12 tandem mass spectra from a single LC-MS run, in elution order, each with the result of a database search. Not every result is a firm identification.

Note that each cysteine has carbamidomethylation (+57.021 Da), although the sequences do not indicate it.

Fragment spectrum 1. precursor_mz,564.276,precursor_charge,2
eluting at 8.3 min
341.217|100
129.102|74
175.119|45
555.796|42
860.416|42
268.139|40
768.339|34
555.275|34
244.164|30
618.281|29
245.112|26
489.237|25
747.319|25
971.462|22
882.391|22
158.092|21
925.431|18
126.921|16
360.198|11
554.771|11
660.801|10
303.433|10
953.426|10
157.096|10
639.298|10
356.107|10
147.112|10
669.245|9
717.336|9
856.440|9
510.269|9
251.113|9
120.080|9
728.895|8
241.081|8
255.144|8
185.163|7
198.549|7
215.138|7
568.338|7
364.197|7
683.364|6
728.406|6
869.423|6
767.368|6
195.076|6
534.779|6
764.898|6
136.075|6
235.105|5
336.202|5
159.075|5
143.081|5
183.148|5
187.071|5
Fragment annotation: 175.12 y(1) +R, 360.20 y(3) +NA, 489.24 y(4) +E, 618.28 y(5) +E, 747.32 y(6) +E, 860.42 y(7) +I, 268.14 b(2) +(pyro)-QR, 510.27 b(4) +IE, 639.30 b(5) +E, 768.34 b(6) +E, 882.39 b(7) +N, 953.43 b(8) +A, 158.09 y(1)-NH3, 251.11 b(2)-NH3, 364.20 b(3)-NH3, 925.43 a(8), 555.28 precursor-H2O(2+)
Candidate sequences:
* (pyro)-QRIEEENAR	99%
Formula: C45H74N16O18
Bonds covered: 7 of 8
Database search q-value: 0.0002

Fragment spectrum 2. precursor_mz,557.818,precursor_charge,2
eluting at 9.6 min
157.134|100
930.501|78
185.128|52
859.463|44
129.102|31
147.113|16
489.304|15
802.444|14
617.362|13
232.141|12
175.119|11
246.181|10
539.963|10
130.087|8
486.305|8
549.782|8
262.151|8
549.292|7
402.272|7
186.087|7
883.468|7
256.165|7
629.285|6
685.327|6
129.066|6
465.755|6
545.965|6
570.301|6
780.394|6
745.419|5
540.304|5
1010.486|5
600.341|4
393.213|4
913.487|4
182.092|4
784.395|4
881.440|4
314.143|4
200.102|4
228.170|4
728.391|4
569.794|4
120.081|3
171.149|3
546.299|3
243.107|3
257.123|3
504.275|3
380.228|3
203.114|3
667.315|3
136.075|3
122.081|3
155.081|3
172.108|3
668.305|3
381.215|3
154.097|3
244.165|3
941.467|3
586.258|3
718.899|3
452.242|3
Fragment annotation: 147.11 y(1) +K, 246.18 y(2) +V, 402.27 y(4) +GV, 489.30 y(5) +S, 617.36 y(6) +Q, 745.42 y(7) +Q, 802.44 y(8) +G, 859.46 y(9) +G, 930.50 y(10) +A, 465.76 y(10)(2+), 185.13 b(2) +AI, 256.17 b(3) +A, 129.10 y(1)-H2O, 130.09 y(1)-NH3, 600.34 y(6)-NH3, 728.39 y(7)-NH3, 393.21 y(8)-NH3(2+), 157.13 a(2), 228.17 a(3), 129.07 internal AG, 186.09 internal GQ, 243.11 internal GGQ, 257.12 internal QQ, 314.14 internal GQQ
Candidate sequences:
* AIAGGQQSGVVK	90%
Formula: C47H83N15O16
Bonds covered: 9 of 11
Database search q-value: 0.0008

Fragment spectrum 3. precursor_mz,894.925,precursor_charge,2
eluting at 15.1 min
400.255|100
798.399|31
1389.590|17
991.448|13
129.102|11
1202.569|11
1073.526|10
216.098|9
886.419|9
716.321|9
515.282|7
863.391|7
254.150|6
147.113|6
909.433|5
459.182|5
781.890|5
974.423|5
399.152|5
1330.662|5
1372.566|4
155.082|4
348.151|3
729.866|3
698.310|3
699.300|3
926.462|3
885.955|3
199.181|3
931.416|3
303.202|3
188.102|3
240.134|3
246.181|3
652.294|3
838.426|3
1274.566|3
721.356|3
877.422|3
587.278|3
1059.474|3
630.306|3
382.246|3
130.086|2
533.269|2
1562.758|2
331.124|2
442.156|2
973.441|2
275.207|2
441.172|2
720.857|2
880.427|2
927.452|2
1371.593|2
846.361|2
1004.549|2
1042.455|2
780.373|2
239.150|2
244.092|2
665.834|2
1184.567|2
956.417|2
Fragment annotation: 147.11 y(1) +K, 246.18 y(2) +V, 303.20 y(3) +G, 400.26 y(4) +P, 515.28 y(5) +D, 630.31 y(6) +D, 798.40 y(8) +PA, 926.46 y(9) +Q, 1073.53 y(10) +F, 1202.57 y(11) +E, 1330.66 y(12) +K, 665.83 y(12)(2+), 729.87 y(13)(2+) +Q, 216.10 b(2) +NT, 331.12 b(3) +D, 459.18 b(4) +Q, 587.28 b(5) +K, 716.32 b(6) +E, 863.39 b(7) +F, 991.45 b(8) +Q, 1274.57 b(11) +PAD, 1389.59 b(12) +D, 129.10 y(1)-H2O, 130.09 y(1)-NH3, 382.25 y(4)-H2O, 909.43 y(9)-NH3, 1184.57 y(11)-H2O, 720.86 y(13)-H2O(2+), 721.36 y(13)-NH3(2+), 441.17 b(4)-H2O, 442.16 b(4)-NH3, 698.31 b(6)-H2O, 699.30 b(6)-NH3, 846.36 b(7)-NH3, 973.44 b(8)-H2O, 974.42 b(8)-NH3, 1371.59 b(12)-H2O, 1372.57 b(12)-NH3, 188.10 a(2), 155.08 internal PG, 244.09 internal DQ, 254.15 internal PGV, 399.15 internal PADD, 533.27 internal QKEF
Candidate sequences:
* NTDQKEFQPADDPGVK	99%
Formula: C76H117N21O29
Bonds covered: 13 of 15
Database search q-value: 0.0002

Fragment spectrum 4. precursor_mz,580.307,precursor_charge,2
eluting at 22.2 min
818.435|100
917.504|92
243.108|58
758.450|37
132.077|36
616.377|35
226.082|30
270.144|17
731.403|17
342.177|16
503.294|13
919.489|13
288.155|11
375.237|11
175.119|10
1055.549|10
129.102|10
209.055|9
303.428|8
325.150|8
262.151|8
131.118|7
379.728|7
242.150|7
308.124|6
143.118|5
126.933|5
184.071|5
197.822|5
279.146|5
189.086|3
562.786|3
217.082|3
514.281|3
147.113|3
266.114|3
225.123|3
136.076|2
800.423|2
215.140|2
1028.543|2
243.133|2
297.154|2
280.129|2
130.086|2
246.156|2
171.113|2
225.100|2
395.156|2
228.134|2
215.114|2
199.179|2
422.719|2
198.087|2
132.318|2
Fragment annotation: 175.12 y(1) +R, 262.15 y(2) +S, 375.24 y(3) +L, 503.29 y(4) +Q, 616.38 y(5) +L, 731.40 y(6) +D, 818.44 y(7) +S, 917.50 y(8) +V, 243.11 b(2) +NQ, 342.18 b(3) +V, 800.42 y(7)-H2O, 1028.54 y(9)-NH3, 514.28 y(9)-H2O(2+), 225.10 b(2)-H2O, 226.08 b(2)-NH3, 325.15 b(3)-NH3, 215.11 a(2), 228.13 internal QV, 242.15 internal LQ
Candidate sequences:
* NQVSDLQLSR	99%
Formula: C47H82N16O18
Bonds covered: 8 of 9
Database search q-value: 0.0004

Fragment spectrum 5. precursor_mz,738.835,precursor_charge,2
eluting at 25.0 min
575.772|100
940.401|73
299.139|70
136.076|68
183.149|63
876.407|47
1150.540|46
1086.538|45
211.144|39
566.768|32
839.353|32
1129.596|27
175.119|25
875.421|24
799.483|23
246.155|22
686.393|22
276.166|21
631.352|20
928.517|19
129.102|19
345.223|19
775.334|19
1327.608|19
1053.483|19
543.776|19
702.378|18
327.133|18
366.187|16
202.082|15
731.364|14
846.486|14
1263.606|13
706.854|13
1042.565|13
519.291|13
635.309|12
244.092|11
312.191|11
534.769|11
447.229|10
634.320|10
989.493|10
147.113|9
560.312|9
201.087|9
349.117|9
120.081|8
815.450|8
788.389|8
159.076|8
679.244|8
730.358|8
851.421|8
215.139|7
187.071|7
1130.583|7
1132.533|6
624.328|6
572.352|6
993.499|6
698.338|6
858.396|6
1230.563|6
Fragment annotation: 175.12 y(1) +R, 276.17 y(2) +T, 839.35 y(7), 940.40 y(8) +T, 1053.48 y(9) +L, 1150.54 y(10) +P, 575.77 y(10)(2+), 327.13 b(2) +YY, 876.41 y(8)-CH4SO, 989.49 y(9)-CH4SO, 1086.54 y(10)-CH4SO, 1132.53 y(10)-H2O, 543.78 y(10)-CH4SO(2+), 566.77 y(10)-H2O(2+), 299.14 a(2), 312.19 internal PLT, 136.08 Y immonium
Candidate sequences:
* YYPLTGM(ox)TEETR	99%
Formula: C64H97N15O23S
Bonds covered: 6 of 11
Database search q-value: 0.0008
Probable second peptide in the scan: SGGM(ox)SNELNNIVAR, 2+, precursor 739.36. Ions: 202.08 b(3), 246.16 y(2), 345.22 y(3), 349.12 b(4), 572.35 y(5), 686.39 y(6), 928.52 y(8), 1042.57 y(9), 1129.60 y(10)

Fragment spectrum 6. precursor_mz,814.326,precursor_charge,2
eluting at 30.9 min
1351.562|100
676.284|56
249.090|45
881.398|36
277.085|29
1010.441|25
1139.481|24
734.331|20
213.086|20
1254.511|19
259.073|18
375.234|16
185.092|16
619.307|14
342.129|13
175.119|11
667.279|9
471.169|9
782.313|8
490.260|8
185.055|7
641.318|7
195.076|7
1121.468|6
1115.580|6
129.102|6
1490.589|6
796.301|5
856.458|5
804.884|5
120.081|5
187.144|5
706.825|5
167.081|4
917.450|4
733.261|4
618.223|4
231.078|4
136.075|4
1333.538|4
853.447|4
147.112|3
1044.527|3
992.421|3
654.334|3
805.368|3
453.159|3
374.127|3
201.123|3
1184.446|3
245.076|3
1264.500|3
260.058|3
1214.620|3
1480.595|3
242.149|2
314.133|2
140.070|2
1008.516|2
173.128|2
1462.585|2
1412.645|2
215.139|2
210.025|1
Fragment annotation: 175.12 y(1) +R, 375.23 y(3) +SL, 490.26 y(4) +D, 619.31 y(5) +E, 734.33 y(6) +D, 881.40 y(7) +F, 1010.44 y(8) +E, 1139.48 y(9) +E, 1254.51 y(10) +D, 1351.56 y(11) +P, 676.28 y(11)(2+), 1480.60 y(12) +E, 277.09 b(2) +M(ox)E, 992.42 y(8)-H2O, 1121.47 y(9)-H2O, 667.28 y(11)-H2O(2+), 1462.59 y(12)-H2O, 213.09 b(2)-CH4SO, 259.07 b(2)-H2O, 249.09 a(2), 173.13 internal SL-CO, 201.12 internal SL, 245.08 internal DE, 342.13 internal EPD, 471.17 internal EPDE, 120.08 F immonium
Candidate sequences:
* M(ox)EPDEEFDEDSLR	99%
Formula: C66H98N16O30S
Bonds covered: 11 of 12
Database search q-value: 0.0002

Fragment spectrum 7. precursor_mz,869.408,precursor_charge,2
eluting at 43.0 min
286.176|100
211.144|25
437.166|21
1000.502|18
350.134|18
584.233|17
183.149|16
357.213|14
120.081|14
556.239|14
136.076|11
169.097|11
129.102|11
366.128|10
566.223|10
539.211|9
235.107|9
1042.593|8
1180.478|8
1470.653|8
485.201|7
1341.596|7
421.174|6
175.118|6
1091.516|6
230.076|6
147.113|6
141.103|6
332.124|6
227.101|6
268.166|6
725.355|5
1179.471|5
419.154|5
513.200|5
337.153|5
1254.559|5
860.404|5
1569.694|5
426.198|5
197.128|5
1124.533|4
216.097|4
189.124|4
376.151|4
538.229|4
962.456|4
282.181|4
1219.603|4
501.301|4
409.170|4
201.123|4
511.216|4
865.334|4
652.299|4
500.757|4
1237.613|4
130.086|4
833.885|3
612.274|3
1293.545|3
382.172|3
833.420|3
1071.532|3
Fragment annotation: 147.11 y(1) +K, 833.42 y(7), 962.46 y(8) +E, 1091.52 y(9) +E, 1254.56 y(10) +Y, 1341.60 y(11) +S, 1470.65 y(12) +E, 1569.69 y(13) +V, 833.89 y(14)(2+) +P, 169.10 b(2) +AP, 268.17 b(3) +V, 129.10 y(1)-H2O, 130.09 y(1)-NH3, 141.10 a(2), 860.40 precursor-H2O(2+), 136.08 Y immonium
Candidate sequences:
* APVESYEESLEDIEK	99%
Formula: C75H116N16O31
Bonds covered: 9 of 14
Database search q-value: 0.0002

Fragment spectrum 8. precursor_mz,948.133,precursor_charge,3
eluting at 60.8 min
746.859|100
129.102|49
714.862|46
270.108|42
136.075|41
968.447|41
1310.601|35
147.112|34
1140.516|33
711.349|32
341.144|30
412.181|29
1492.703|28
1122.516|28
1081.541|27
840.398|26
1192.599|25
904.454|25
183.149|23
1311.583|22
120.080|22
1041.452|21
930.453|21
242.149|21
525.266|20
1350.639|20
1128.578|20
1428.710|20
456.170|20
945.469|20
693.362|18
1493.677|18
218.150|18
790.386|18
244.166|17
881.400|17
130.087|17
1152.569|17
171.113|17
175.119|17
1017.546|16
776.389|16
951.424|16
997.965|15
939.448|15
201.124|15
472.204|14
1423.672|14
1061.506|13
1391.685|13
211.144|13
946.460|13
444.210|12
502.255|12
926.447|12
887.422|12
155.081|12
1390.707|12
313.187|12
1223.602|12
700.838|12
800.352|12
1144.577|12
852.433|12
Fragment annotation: 147.11 y(1) +K, 218.15 y(2) +A, 693.36 y(6), 840.40 y(7) +M(ox), 968.45 y(8) +Q, 1081.54 y(9) +I, 1152.57 y(10) +A, 1223.60 y(11) +A, 1492.70 y(14) +PGD, 746.86 y(14)(2+), 171.11 b(2) +GI, 242.15 b(3) +A, 313.19 b(4) +A, 1041.45 b(10), 1140.52 b(11) +V, 1350.64 b(13) +PI, 129.10 y(1)-H2O, 130.09 y(1)-NH3, 201.12 y(2)-NH3, 412.18 y(7)-NH3(2+), 904.45 y(8)-CH4SO, 951.42 y(8)-NH3, 1428.71 y(14)-CH4SO, 714.86 y(14)-CH4SO(2+), 1122.52 b(11)-H2O, 155.08 internal PG, 183.15 internal PI-CO, 211.14 internal PI, 270.11 internal PGD, 341.14 internal PGDA, 525.27 internal PGDAAI, 136.08 Y immonium
Candidate sequences:
* GIAATGYDEYVPIPGDAAIQM(ox)SQM(ox)LAK	90%
Formula: C124H196N30O42S2
Bonds covered: 14 of 26
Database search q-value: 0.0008

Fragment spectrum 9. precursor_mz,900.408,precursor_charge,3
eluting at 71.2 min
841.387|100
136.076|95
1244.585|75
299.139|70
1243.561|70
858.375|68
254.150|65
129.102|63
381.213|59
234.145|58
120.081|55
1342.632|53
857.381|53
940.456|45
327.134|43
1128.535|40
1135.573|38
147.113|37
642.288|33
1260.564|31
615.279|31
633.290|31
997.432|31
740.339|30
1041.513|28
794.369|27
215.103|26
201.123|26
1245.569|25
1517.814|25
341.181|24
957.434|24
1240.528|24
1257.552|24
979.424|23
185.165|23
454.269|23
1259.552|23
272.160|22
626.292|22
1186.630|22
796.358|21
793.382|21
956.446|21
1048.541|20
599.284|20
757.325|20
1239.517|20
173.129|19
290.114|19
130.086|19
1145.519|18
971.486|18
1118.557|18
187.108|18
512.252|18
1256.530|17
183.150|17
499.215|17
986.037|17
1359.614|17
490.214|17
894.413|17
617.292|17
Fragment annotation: 147.11 y(1) +K, 234.15 y(2) +S, 381.21 y(3) +F, 512.25 y(4) +M, 626.29 y(5) +N, 740.34 y(6) +N, 841.39 y(7) +T, 940.46 y(8) +V, 615.28 y(11)(2+) +DSS, 633.29 b(6), 796.36 b(7) +Y, 997.43 b(9) +NS, 129.10 y(1)-H2O, 130.09 y(1)-NH3, 979.42 b(9)-H2O, 120.08 F immonium, 136.08 Y immonium
Candidate sequences:
* STVMDVYNSM(ox)AGVVDSSVTNNMFSK	75%
* STVMDVYNSMAGVVDSSVTNNM(ox)FSK	25%
The fragments leave the site open.

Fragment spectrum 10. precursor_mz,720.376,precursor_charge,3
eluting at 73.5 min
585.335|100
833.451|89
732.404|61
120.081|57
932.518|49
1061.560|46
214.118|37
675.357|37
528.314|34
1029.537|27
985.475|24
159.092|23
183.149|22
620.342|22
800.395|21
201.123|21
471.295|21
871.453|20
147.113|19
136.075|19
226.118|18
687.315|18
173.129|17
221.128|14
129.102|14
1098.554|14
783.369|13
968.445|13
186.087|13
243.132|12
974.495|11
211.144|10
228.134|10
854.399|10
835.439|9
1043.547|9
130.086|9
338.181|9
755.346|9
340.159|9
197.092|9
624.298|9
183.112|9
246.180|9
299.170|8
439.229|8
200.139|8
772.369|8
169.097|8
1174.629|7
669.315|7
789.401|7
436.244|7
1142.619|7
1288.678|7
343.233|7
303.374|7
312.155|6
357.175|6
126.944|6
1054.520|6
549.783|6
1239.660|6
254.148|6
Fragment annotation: 147.11 y(1) +K, 246.18 y(2) +V, 471.30 y(4) +PQ, 528.31 y(5) +G, 585.34 y(6) +G, 732.40 y(7) +F, 833.45 y(8) +T, 932.52 y(9) +V, 1061.56 y(10) +E, 1288.68 y(12) +NI, 214.12 b(2) +VN, 687.32 b(6), 800.40 b(7) +L, 985.48 b(9) +AN, 1098.55 b(10) +I, 129.10 y(1)-H2O, 130.09 y(1)-NH3, 1043.55 y(10)-H2O, 871.45 y(17)-H2O(2+), 197.09 b(2)-NH3, 783.37 b(7)-NH3, 854.40 b(8)-NH3, 968.45 b(9)-NH3, 173.13 internal VT-CO, 183.11 internal VT-H2O, 186.09 internal AN, 200.14 internal NI-CO, 201.12 internal VT, 226.12 internal PQ, 228.13 internal NI, 243.13 internal IE, 299.17 internal LAN, 340.16 internal GGPQ, 357.18 internal NIE, 120.08 F immonium, 159.09 W immonium
Candidate sequences:
* VNWDTALANIEVTFGGPQVK	99%
Formula: C98H151N25O30
Bonds covered: 14 of 19
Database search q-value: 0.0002

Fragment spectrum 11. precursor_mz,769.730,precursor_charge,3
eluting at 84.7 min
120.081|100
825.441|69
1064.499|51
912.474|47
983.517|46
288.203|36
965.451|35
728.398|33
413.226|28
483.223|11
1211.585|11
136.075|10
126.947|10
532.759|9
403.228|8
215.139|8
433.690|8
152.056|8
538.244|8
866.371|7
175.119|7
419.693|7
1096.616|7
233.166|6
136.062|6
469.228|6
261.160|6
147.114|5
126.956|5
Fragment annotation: 175.12 y(1) +R, 288.20 y(2) +L, 403.23 y(3) +D, 728.40 y(6) +PID, 825.44 y(7) +P, 413.23 y(7)(2+), 912.47 y(8) +S, 983.52 y(9) +A, 1096.62 y(10) +I, 866.37 b(7), 965.45 b(8) +V, 1064.50 b(9) +V, 1211.59 b(10) +F, 233.17 internal FI-CO, 261.16 internal FI, 120.08 F immonium
Candidate sequences:
* TPEFM(ox)PFVVFIASPPIDDLR	99%
Formula: C109H163N23O30S
Bonds covered: 11 of 19
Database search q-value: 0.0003

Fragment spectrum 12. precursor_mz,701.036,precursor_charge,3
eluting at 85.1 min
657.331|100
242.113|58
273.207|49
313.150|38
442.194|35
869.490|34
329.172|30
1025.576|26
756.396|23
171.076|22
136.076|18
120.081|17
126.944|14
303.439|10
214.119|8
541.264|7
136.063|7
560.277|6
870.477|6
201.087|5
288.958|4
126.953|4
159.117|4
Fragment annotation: 560.28 y(6), 657.33 y(7) +P, 329.17 y(7)(2+), 756.40 y(8) +V, 869.49 y(9) +L, 1025.58 y(11) +GV, 171.08 b(2) +(ac)-AG, 242.11 b(3) +A, 313.15 b(4) +A, 442.19 b(5) +E, 541.26 b(6) +V, 214.12 a(3), 201.09 internal AE, 120.08 F immonium
Candidate sequences:
* (ac)-AGAAEVSSFTLGVLVPGAEAGR	90%
Formula: C92H149N25O31
Bonds covered: 10 of 21
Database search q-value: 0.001

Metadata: Proteins were proteolysed with trypsin. Acquired with HCD fragmentation.